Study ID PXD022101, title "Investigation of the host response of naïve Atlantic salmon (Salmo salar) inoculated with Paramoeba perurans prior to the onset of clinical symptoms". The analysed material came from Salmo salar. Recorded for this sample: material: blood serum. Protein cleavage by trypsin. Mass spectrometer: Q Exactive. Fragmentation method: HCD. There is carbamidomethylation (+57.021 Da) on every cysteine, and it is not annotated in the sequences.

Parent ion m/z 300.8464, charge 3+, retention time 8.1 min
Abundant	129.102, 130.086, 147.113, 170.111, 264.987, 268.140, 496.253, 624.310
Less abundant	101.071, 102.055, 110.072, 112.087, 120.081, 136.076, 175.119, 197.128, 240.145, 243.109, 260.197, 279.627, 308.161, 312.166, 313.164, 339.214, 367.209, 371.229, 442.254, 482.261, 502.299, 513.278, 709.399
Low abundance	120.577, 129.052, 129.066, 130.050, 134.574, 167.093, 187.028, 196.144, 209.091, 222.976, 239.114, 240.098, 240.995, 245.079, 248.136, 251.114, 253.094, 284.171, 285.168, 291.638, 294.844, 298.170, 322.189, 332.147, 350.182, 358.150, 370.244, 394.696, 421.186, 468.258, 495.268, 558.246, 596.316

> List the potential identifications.
QRVEQLK (almost certain, 99%)

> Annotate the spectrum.
101.071 a1, 102.055 immonium E, 112.087 immonium R-NH3, 129.102 y1-H2O, 130.086 y1-NH3, 134.574 b2-NH3^2, 147.113 y1, 248.136 b4-H2O^2, 260.197 y2, 268.140 b2-NH3, 285.168 b2, 294.844 precursor-H2O^3, 312.166 b5-H2O^2, 367.209 b3-NH3, 370.244 y3-H2O, 371.229 y3-NH3, 495.268 b4-H2O, 496.253 b4-NH3, 513.278 b4, 624.310 b5-NH3

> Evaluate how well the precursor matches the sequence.
Theoretical m/z = 300.8469, thus error = -1.7 ppm.

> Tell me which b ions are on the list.
b2 and b4.